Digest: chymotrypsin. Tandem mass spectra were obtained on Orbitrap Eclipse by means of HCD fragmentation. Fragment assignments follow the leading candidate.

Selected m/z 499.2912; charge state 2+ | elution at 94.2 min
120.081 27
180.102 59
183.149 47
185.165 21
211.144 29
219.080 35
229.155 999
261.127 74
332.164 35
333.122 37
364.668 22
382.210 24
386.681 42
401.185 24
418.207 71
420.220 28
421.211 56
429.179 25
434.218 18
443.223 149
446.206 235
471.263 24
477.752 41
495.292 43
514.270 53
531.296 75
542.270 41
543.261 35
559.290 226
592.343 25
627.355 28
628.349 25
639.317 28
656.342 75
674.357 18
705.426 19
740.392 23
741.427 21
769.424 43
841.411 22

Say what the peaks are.
229.155	y2 +PL
261.127	b2 +IM[Oxidation]
332.164	b3 +A
446.206	b4 +N
559.290	b5 +I
656.342	b6 +P
769.424	b7 +L
211.144	y2-H2O
382.210	b4-CH4SO
429.179	b4-NH3
495.292	b5-CH4SO
592.343	b6-CH4SO
639.317	b6-NH3
705.426	b7-CH4SO
531.296	a5
628.349	a6
741.427	a7
219.080	internal-M[Oxidation]A
333.122	internal-M[Oxidation]AN

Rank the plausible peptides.
IM[Oxidation]ANIPLPL
P(correct): 0.99

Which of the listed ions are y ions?
y2.

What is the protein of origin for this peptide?
Sodium/potassium-transporting ATPase subunit alpha-3 (ATP1A3, P13637), residues 784 to 792.